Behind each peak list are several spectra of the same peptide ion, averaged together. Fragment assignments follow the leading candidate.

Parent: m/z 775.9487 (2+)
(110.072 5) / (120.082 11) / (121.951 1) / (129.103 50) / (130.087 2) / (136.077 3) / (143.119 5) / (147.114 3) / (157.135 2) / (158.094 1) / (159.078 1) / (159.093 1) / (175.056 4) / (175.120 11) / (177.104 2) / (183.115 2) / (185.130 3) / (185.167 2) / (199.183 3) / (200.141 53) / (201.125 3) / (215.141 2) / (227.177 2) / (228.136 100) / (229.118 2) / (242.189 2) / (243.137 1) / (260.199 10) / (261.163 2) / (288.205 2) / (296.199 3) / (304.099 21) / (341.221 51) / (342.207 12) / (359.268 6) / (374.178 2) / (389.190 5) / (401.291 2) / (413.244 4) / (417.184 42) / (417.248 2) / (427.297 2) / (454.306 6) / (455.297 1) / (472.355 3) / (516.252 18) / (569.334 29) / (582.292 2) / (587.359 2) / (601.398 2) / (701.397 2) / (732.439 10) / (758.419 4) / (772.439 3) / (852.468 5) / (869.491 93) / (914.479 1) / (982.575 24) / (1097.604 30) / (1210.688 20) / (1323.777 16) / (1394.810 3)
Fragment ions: 175.120 = y1 | 288.205 = y2 | 401.291 = y3 | 587.359 = y5 | 701.397 = y6 | 772.439 = y7 | 869.491 = y8 | 982.575 = y9 | 1097.604 = y10 | 1210.688 = y11 | 1323.777 = y12 | 1394.810 = y13 | 228.136 = b2 | 341.221 = b3 | 454.306 = b4 | 569.334 = b5 | 158.094 = y1-17 | 852.468 = y8-17 | 129.103 = a1 | 200.141 = a2 | 157.135 = int(AL-28) | 185.130 = int(AL) | 199.183 = int(LL-28) | 201.125 = int(LD-28) | 215.141 = int(EI-28) | 227.177 = int(LL) | 229.118 = int(LD) | 243.137 = int(EI) | 342.207 = int(LLD) | 413.244 = int(ALLD) | 455.297 = int(LLDI) | 582.292 = int(PANGEI)
Sequences that fit:
#1 (+57.02)-VALLDIPANGEIIR (0.99)
Modifications: carbamidomethylation on the N-terminus
Calculated monoisotopic mass: 1549.8828 Da
Matched intensity: 75%
Backbone bonds with an ion: 12 of 13

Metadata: Sample origin: Escherichia coli. Fragment ions were generated by HCD.